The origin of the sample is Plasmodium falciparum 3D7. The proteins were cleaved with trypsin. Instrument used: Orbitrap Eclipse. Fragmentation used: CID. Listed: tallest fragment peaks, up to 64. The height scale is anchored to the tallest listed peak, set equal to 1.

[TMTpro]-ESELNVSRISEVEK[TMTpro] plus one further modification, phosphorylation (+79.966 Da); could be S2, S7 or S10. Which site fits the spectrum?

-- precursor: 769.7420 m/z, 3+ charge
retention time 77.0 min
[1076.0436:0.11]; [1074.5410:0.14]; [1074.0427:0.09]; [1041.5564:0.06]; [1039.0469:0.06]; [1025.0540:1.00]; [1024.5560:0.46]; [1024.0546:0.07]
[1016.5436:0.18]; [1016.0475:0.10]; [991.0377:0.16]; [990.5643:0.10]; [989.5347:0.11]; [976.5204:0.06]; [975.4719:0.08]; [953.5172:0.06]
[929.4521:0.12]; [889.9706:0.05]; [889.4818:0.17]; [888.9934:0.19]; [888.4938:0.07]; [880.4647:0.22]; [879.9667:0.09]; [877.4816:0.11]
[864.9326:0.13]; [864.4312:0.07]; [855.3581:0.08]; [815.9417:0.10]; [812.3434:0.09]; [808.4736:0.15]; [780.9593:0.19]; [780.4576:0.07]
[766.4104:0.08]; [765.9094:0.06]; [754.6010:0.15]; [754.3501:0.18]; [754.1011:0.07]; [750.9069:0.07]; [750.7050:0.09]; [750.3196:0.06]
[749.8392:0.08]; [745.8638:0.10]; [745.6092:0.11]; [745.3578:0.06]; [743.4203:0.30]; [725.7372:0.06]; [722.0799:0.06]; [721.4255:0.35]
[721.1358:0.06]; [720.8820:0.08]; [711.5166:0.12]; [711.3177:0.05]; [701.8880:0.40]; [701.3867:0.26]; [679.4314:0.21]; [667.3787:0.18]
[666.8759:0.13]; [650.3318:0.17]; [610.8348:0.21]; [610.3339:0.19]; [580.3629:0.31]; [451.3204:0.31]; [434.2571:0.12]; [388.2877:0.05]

S10 carries the modification: [TMTpro]-ESELNVSRIS[Phospho]EVEK[TMTpro]. There is a fit between b8^2 at 610.3339, b9^2 at 666.8759 and y5 at 975.4719 and S10, and none between b8^2 at 610.3339, b9^2 at 666.8759 and y5 at 975.4719 and S7. There is a fit between b8^2 at 610.3339, b3 at 650.3318 and b9^2 at 666.8759 and S10, and none between b8^2 at 610.3339, b3 at 650.3318 and b9^2 at 666.8759 and S2.

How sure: 0.99
Annotation: 451.3204 -> y1, 580.3629 -> y2, 679.4314 -> y3, 808.4736 -> y4, 975.4719 -> y5, 434.2571 -> b1, 650.3318 -> b3, 976.5204 -> b6, 610.3339 -> b8^2, 666.8759 -> b9^2, 864.4312 -> b12^2, 780.4576 -> y11-H3PO4^2, 888.4938 -> y13-H3PO4^2, 701.3867 -> b10-H3PO4^2, 765.9094 -> b11-H3PO4^2, 879.9667 -> b13-H3PO4^2, 610.8348 -> b8^2 iso1, 667.3787 -> b9^2 iso1, 701.8880 -> b10-H3PO4^2 iso1, 766.4104 -> b11-H3PO4^2 iso1, 864.9326 -> b12^2 iso1